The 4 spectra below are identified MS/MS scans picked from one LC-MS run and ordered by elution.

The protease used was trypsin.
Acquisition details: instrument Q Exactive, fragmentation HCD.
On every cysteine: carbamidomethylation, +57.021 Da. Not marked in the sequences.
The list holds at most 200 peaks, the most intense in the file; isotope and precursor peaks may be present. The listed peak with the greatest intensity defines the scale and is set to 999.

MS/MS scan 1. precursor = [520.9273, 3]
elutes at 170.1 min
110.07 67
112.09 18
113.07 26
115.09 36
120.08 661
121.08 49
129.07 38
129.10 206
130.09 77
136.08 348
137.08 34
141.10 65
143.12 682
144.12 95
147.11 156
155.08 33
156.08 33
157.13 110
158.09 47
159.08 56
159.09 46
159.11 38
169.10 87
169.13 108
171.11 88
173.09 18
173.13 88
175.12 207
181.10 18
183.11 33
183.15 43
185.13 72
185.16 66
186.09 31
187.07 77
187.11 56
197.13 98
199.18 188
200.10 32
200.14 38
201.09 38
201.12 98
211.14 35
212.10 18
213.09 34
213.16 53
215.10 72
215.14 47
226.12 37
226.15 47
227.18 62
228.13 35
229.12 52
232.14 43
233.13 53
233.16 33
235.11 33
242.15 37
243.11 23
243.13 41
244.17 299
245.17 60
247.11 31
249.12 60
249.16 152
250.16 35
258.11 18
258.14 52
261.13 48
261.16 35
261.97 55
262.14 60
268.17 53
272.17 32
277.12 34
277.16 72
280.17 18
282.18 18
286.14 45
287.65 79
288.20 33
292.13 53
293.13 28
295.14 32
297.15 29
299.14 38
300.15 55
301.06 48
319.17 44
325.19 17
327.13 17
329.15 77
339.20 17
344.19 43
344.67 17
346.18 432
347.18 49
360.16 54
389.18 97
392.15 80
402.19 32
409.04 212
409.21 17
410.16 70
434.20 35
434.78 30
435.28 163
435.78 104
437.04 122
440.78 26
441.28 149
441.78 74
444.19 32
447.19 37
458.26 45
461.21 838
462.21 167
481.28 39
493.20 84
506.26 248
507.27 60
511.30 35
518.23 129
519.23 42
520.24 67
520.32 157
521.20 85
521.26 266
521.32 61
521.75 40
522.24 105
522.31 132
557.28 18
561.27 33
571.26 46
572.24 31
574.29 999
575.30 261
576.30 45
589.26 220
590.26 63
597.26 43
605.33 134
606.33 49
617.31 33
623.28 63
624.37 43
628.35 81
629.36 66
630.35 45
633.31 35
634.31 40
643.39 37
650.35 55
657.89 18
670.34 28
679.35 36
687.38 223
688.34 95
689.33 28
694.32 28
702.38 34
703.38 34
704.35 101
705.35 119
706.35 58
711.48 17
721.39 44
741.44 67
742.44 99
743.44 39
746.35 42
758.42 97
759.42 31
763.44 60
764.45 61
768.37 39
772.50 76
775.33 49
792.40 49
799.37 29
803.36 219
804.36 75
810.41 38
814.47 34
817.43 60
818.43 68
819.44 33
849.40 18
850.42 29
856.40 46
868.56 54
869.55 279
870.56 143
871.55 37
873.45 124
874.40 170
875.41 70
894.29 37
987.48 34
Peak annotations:
175.12: y1
232.14: y2
346.18: y3
461.21: y4
574.29: y5
287.65: y5²⁺
687.38: y6
344.19: y6²⁺
758.42: y7
873.45: y8
261.13: b2
389.18: b3
518.23: b4
589.26: b5
803.36: b7
874.40: b8
987.48: b9
158.09: y1-NH3
444.19: y4-NH3
197.13: b2-CH4SO
325.19: b3-CH4SO
571.26: b5-H2O
572.24: b5-NH3
233.13: a2
561.27: a5
286.14: int(AVD)
300.15: int(EAV)
329.15: int(QEA)
112.09: Imm-R-NH3
347.18: y3 isotope
462.21: y4 isotope
519.23: b4 isotope
575.30: y5 isotope
576.30: y5 2nd isotope
590.26: b5 isotope
759.42: y7 isotope
804.36: b7 isotope
875.41: b8 isotope
Call: M(ox)LQEAVDALIDNGR
Assignment confidence: confident
Could also be: none close
Another precursor seems to contribute: TGKPLMIIAEDIEK, charge 3, m/z 519.96; its peaks: y1 147.11, b2 159.08, b6 628.35, y5 633.31, y6 704.35, b7 741.44, y7 817.43

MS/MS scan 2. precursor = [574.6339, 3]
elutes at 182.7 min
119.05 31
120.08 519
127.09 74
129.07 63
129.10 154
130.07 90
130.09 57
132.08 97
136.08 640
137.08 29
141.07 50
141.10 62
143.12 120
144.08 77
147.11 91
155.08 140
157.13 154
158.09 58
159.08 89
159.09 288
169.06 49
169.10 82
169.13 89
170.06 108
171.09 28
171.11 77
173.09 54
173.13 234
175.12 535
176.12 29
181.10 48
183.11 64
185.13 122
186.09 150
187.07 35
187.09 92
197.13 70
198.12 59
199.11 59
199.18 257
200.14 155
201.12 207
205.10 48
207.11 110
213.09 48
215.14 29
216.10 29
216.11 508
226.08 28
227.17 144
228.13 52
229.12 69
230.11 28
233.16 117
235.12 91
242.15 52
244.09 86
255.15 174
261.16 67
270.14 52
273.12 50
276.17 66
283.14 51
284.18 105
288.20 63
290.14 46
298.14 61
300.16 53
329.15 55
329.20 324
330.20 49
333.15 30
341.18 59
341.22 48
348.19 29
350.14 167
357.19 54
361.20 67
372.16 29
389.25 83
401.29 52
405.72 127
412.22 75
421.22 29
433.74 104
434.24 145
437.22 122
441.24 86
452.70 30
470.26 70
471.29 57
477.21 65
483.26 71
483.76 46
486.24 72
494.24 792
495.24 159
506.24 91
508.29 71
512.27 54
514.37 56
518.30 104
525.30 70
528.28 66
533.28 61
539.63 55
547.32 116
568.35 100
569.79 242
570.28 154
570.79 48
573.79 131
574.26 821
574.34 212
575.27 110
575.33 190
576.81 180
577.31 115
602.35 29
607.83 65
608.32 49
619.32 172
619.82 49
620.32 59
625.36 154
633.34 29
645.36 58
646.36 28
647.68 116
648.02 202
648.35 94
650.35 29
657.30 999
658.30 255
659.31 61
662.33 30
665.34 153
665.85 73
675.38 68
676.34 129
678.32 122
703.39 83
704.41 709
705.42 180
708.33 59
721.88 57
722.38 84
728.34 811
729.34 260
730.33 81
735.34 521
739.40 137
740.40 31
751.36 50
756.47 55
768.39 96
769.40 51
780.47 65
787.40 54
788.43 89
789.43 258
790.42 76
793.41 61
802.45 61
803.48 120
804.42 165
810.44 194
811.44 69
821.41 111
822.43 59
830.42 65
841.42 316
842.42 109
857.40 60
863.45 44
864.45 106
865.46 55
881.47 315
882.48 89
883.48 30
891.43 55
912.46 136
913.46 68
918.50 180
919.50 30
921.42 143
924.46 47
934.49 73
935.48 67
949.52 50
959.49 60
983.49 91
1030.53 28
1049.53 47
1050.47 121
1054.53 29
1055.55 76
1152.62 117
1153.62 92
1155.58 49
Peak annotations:
175.12: y1
290.14: y2
437.22: y3
494.24: y4
657.30: y5
329.15: y5²⁺
728.34: y6
841.42: y7
421.22: y7²⁺
912.46: y8
983.49: y9
1054.53: y10
1155.58: y11
227.17: b2
341.22: b3
470.26: b4
739.40: b7
810.44: b8
881.47: b9
158.09: y1-NH3
273.12: y2-NH3
477.21: y4-NH3
650.35: b6-H2O
793.41: b8-NH3
863.45: b9-H2O
864.45: b9-NH3
199.18: a2
270.14: int(PTA)
341.18: int(PTAA)
348.19: int(LAY)
412.22: int(PTAAA)
525.30: int(PTAAAL)
120.08: Imm-F
136.08: Imm-Y
137.08: Imm-Y isotope
176.12: y1 isotope
495.24: y4 isotope
658.30: y5 isotope
659.31: y5 2nd isotope
729.34: y6 isotope
730.33: y6 2nd isotope
740.40: b7 isotope
811.44: b8 isotope
842.42: y7 isotope
865.46: b9-NH3 isotope
882.48: b9 isotope
913.46: y8 isotope
Call: ILNEPTAAALAYGFDR
Assignment confidence: confident
Could also be: none close

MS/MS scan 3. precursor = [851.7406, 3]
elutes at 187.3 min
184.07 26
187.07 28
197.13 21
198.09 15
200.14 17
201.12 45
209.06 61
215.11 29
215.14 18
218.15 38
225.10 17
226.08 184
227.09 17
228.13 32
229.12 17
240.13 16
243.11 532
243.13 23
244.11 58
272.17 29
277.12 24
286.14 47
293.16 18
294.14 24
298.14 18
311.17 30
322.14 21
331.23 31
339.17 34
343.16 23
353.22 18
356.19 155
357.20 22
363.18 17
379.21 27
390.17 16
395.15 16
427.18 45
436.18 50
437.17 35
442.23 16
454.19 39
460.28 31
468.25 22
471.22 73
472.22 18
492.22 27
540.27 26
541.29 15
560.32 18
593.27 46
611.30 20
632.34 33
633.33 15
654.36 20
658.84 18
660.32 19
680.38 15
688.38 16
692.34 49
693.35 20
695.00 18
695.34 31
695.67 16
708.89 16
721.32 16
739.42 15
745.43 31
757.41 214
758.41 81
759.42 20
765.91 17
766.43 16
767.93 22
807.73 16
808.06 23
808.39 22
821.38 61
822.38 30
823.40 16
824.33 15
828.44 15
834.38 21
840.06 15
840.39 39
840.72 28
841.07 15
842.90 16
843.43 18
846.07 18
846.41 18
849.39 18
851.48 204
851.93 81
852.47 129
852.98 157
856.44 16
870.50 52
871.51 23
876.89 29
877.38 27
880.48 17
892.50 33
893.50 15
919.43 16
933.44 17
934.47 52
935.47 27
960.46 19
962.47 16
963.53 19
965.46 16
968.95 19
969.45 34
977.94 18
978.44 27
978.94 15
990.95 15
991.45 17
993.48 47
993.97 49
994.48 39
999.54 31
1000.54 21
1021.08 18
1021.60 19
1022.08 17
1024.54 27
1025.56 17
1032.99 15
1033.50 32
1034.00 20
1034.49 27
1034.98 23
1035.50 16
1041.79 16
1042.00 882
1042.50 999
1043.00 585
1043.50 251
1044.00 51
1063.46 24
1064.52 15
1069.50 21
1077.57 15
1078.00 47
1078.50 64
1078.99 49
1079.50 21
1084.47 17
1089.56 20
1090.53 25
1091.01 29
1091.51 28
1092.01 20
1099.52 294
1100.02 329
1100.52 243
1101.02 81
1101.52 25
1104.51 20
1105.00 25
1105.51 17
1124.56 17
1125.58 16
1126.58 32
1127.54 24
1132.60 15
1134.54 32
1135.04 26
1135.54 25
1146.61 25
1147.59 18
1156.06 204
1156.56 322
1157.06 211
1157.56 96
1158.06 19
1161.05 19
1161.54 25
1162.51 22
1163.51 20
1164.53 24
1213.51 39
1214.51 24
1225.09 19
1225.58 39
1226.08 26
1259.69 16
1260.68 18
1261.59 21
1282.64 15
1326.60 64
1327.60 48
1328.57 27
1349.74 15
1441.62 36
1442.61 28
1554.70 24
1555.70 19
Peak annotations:
363.18: y3
492.22: y4
593.27: y5
692.34: y6
821.38: y7
934.47: y8
977.94: y17²⁺
1078.00: y19²⁺
1134.54: y20²⁺
187.07: b2
286.14: b3
695.34: b13²⁺
468.25: b5-H2O
846.07: parent-NH3³⁺
693.35: y6 isotope
822.38: y7 isotope
935.47: y8 isotope
978.44: y17²⁺ isotope
978.94: y17²⁺ 2nd isotope
1078.50: y19²⁺ isotope
1135.04: y20²⁺ isotope
1135.54: y20²⁺ 2nd isotope
Call: EGVISLEEGKSMETELEVTEGMR
Assignment confidence: fairly confident
Could also be: none close

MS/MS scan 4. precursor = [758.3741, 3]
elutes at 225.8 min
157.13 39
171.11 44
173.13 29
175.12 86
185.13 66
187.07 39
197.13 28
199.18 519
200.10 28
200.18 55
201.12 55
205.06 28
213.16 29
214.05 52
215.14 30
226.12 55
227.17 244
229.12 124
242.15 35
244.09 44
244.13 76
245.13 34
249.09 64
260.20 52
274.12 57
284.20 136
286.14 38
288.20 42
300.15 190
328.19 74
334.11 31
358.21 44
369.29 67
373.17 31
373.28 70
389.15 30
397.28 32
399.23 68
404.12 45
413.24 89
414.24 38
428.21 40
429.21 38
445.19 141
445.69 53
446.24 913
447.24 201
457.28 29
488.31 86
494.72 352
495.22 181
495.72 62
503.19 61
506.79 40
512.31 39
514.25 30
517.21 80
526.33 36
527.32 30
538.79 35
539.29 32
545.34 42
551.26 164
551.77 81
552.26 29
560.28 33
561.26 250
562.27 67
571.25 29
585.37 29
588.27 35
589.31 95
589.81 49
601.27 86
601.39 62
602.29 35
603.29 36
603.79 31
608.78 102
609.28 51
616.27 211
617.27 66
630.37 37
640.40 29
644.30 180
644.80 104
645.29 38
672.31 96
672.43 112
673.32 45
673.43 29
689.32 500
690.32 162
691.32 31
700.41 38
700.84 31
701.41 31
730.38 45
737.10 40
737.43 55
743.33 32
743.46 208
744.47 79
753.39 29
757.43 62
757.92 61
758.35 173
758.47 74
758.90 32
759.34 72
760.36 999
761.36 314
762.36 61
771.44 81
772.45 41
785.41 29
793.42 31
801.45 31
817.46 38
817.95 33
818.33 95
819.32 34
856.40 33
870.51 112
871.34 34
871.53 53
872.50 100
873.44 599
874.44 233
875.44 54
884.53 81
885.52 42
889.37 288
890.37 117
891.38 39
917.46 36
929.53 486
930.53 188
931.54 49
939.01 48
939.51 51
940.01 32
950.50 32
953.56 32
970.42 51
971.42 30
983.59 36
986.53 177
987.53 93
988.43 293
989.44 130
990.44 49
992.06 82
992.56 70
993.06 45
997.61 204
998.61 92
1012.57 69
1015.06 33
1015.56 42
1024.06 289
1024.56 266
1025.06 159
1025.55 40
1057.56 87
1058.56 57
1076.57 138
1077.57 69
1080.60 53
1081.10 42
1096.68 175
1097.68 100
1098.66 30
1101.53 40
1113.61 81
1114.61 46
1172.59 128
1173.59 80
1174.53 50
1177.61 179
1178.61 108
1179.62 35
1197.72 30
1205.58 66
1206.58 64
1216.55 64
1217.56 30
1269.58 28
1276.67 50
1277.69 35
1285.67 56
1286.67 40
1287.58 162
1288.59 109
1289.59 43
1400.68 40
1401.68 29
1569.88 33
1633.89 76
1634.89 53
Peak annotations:
175.12: y1
446.24: y4
561.26: y5
689.32: y6
760.36: y7
873.44: y8
986.53: y9
1057.56: y10
1172.59: y11
1285.67: y12
274.12: b2
389.15: b3
517.21: b4
616.27: b5
818.33: b7
889.37: b8
988.43: b9
1101.53: b10
1216.55: b11
1287.58: b12
1400.68: b13
429.21: y4-NH3
743.33: y7-NH3
970.42: b9-H2O
1269.58: b12-H2O
157.13: int(AL-CO)
171.11: int(AV)
185.13: int(AL)
187.07: int(DA)
200.10: int(AQ)
201.12: int(LD-CO)
213.16: int(VL)
229.12: int(LD)
244.09: int(DQ)
286.14: int(DAV)
300.15: int(LDA)
328.19: int(VLD)
373.17: int(VSDA)
399.23: int(DAVL)
404.12: int(CDQ)
413.24: int(LDAL)
428.21: int(LAQD)
503.19: int(CDQV)
414.24: int(LDAL) isotope
447.24: y4 isotope
562.27: y5 isotope
617.27: b5 isotope
690.32: y6 isotope
691.32: y6 2nd isotope
761.36: y7 isotope
762.36: y7 2nd isotope
874.44: y8 isotope
875.44: y8 2nd isotope
890.37: b8 isotope
971.42: b9-H2O isotope
987.53: y9 isotope
989.44: b9 isotope
990.44: b9 2nd isotope
1058.56: y10 isotope
1173.59: y11 isotope
1217.56: b11 isotope
1286.67: y12 isotope
1288.59: b12 isotope
1289.59: b12 2nd isotope
1401.68: b13 isotope
Call: ICDQVSDAVLDALLAQDPSSR
Assignment confidence: confident
Could also be: none close
Another precursor seems to contribute: LLGIDKPFLVTM(ox)GEAAIDLLK, charge 3, m/z 758.43; its peaks: b2 227.17, y2 260.20, b3 284.20, y3 373.28, b4 397.28, y4 488.31, b5 512.31, y5 601.39, b6 640.40, y6 672.43, y7 743.46, y8 872.50, b8 884.53, y9 929.53, b9 997.61, y10 1076.57, b10 1096.68, y11 1177.61, b11 1197.72, y15 1633.89